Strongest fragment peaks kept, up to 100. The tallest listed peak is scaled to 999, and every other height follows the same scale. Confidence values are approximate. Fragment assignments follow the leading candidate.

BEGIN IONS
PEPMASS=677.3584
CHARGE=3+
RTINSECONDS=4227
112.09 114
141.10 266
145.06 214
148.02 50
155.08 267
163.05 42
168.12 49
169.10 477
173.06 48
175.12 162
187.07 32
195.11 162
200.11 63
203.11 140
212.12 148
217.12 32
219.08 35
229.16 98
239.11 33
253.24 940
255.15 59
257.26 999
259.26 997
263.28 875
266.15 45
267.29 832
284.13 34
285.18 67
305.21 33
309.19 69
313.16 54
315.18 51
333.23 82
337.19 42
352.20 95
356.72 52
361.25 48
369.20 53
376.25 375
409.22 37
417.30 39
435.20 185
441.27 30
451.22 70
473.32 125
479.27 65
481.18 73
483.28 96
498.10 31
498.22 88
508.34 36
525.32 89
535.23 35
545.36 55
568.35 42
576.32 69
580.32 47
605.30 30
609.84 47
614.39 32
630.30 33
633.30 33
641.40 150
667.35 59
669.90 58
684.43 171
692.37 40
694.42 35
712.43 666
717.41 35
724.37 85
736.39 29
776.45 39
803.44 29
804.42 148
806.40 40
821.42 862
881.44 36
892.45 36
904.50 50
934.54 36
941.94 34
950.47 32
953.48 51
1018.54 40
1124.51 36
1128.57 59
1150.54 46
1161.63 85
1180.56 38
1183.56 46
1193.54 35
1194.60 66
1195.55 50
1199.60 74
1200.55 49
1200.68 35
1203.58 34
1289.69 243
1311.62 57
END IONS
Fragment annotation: 175.12 = y1 | 483.28 = y5 | 580.32 = y6 | 667.35 = y7 | 724.37 = y8 | 821.42 = y9 | 950.47 = y10 | 1150.54 = y12 | 376.25 = b1 | 641.40 = b4 | 712.43 = b5 | 352.20 = y3-NH3 | 409.22 = y4-NH3 | 1203.58 = y13-H2O | 694.42 = b5-H2O | 266.15 = int PPA | 284.13 = int EPG | 498.22 = int PAAEE | 112.09 = imm. R-NH3 | 305.21 = tag ion
Interpretation: [+304.2071]-APPAAPAAEEPGSPGGPPR
Match probability: 0.99
Other possibilities: none
PTMs: a TMTpro tag on the N-terminus; Monoisotopic mass: 2029.0553 Da; Intensity explained: 23%; Bond coverage: 11 of 18; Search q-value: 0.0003; Precursor neutral mass: 2029.053 Da

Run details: The sample is from Cricetulus griseus. Proteolysis: trypsin. The measurements were made on timsTOF Pro.